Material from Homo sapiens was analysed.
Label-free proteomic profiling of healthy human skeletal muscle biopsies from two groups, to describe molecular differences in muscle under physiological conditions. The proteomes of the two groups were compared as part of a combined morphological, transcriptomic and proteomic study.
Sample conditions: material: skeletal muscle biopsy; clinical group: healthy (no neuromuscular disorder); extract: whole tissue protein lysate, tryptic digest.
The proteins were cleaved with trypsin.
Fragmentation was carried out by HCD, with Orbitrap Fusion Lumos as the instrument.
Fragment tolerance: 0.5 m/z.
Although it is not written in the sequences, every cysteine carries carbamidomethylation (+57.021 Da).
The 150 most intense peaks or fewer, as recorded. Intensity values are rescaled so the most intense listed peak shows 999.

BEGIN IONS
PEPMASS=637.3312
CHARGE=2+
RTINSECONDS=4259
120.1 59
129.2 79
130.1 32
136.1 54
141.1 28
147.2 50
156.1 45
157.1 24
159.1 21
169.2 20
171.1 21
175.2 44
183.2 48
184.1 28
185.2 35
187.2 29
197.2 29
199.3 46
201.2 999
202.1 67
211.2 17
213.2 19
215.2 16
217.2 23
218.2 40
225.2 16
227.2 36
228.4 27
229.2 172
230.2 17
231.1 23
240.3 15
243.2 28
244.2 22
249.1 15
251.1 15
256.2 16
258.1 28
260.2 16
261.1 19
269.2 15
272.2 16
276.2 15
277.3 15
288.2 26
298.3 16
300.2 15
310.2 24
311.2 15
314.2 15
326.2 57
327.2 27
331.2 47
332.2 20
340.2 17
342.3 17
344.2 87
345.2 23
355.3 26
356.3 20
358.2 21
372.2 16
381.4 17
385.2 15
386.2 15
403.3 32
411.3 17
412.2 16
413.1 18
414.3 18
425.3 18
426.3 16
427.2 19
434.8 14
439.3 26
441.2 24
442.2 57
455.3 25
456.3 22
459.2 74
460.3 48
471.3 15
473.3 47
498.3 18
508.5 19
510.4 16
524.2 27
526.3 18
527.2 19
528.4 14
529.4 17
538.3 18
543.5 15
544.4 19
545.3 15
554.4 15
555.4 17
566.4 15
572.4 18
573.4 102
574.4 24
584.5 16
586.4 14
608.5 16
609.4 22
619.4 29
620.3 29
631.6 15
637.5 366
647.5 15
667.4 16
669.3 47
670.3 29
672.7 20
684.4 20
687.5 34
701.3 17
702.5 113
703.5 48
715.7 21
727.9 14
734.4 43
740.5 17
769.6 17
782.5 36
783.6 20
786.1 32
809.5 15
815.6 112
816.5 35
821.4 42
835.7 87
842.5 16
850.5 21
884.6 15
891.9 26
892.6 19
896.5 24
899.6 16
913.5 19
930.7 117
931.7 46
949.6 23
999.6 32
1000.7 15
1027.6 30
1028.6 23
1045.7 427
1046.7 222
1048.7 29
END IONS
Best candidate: DIDDLELT(fo)LAK
Probability: 90%
Mods: formylation on T8
Formula: C55H92N12O22
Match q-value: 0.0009
Neutral mass: 1272.648 Da
Peak assignments: 201.2 a2+, 1045.7 y9+, 1046.7 y9+ 13C, 229.2 b2+, 930.7 y8+, 702.5 y6+, 815.6 y7+, 573.4 y5+, 344.2 b3+, 129.2 y1-H2O+, 459.2 b4+, 326.2 b3-H2O+, 147.2 y1+, 703.5 y6+ 13C, 460.3 y4+, 331.2 y3+, 931.7 y8+ 13C, 218.2 y2+, 816.5 y7+ 13C, 1027.6 y9-H2O+, 441.2 b4-H2O+, 574.4 y5+ 13C, 684.4 y6-H2O+